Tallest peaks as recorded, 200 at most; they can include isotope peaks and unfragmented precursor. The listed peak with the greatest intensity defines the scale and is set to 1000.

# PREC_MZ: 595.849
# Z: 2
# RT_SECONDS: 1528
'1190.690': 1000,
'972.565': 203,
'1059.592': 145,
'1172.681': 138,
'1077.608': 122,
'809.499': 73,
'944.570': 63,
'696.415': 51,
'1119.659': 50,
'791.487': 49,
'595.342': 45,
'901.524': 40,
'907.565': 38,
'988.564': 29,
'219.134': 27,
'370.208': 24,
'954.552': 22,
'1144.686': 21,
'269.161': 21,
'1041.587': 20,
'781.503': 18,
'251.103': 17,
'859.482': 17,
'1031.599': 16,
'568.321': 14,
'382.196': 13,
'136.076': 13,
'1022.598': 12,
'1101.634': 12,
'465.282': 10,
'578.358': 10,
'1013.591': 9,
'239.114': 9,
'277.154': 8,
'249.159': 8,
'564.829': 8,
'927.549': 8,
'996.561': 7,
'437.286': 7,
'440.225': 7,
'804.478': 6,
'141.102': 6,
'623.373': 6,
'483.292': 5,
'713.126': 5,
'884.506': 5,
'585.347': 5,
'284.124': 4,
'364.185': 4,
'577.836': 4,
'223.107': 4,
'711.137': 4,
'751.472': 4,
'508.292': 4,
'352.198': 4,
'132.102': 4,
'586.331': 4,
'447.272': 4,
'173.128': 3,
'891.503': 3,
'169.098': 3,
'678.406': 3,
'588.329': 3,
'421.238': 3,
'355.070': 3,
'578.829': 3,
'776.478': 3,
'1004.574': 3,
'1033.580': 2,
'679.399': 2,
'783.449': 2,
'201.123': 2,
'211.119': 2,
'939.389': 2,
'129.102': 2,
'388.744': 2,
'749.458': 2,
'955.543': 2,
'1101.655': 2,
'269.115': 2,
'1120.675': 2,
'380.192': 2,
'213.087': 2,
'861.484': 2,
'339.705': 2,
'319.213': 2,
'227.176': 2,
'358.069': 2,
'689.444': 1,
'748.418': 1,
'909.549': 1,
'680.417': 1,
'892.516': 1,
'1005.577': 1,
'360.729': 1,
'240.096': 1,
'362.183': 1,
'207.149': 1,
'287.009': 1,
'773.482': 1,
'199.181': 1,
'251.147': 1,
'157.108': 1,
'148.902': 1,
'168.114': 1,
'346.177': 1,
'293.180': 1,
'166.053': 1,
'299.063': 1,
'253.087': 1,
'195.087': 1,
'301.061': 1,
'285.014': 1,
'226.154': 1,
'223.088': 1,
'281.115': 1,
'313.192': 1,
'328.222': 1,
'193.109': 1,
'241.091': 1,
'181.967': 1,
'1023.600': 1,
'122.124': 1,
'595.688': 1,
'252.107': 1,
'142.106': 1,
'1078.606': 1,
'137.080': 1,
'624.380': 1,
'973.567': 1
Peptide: APDRKKLYSL, 99%
Modified residues: none
Share of listed intensity explained: 73%
Bond coverage: 9 of 9
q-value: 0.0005
Source protein: Protein strawberry notch homolog 1 (SBNO1, A3KN83)
Location: 671-680
Species: Homo sapiens
Precursor neutral mass: 1189.683 Da
Stretches of unproven order: none
Annotated peaks:
y1	132.102
imm(Y)	136.076
imm(Y) iso1	137.080
a2	141.102
a2 iso1	142.106
b2	169.098
y2-18	201.123
y2	219.134
b3	284.124
b6-18(2+)	339.705
y3-18	364.185
y3	382.196
b4	440.225
b5	568.321
y5	623.373
y5 iso1	624.380
b6-18	678.406
b6	696.415
y6	751.472
a7	781.503
b7-18	791.487
b7	809.499
y7	907.565
a8	944.570
b8-18	954.552
b8-17	955.543
b8	972.565
b8 iso1	973.567
y8	1022.598
y8 iso1	1023.600
a9	1031.599
b9-18	1041.587
b9	1059.592
y9-18	1101.634
y9	1119.659
precursor	1190.690

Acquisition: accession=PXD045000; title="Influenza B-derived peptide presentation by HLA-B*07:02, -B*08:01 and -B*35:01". Organism(s): Homo sapiens. Sample details: strain: C1R.B*07:02; material: B-lymphoblastoid cells; genotype: transfected with HLA-B*07:02; treatment: uninfected; extract: HLA class I peptides immunopurified with W6/32 antibody; fraction: pool 5. Measurement was carried out with no protease digestion. The spectra were recorded on Q Exactive.